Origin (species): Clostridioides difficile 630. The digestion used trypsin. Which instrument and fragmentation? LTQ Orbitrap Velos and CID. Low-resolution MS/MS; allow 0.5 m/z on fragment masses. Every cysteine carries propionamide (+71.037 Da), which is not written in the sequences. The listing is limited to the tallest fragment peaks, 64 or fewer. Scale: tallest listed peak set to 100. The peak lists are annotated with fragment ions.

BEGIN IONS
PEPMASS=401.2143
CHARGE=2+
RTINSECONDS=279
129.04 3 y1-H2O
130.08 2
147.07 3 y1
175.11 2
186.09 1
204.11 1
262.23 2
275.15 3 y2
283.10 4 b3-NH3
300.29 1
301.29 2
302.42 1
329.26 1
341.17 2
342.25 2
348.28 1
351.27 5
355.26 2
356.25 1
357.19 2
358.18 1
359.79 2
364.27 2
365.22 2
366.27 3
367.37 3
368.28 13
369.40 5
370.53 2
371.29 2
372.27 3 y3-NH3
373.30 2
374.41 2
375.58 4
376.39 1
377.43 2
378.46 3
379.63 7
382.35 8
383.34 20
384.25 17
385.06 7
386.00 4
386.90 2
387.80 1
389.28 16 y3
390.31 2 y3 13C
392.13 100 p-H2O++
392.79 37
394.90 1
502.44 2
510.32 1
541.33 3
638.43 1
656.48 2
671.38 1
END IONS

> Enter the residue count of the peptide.
The peptide has 7 residues.

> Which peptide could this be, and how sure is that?
QGNINQK - very strong

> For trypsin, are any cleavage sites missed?
The peptide contains none.

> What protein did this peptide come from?
Gamma-aminobutyrate metabolism dehydratase/isomerase [includes: 4-hydroxybutyryl-coa dehydratase vinylacetyl-coa-delta-isomerase] (abfD, Q185L4), residues 474 to 480.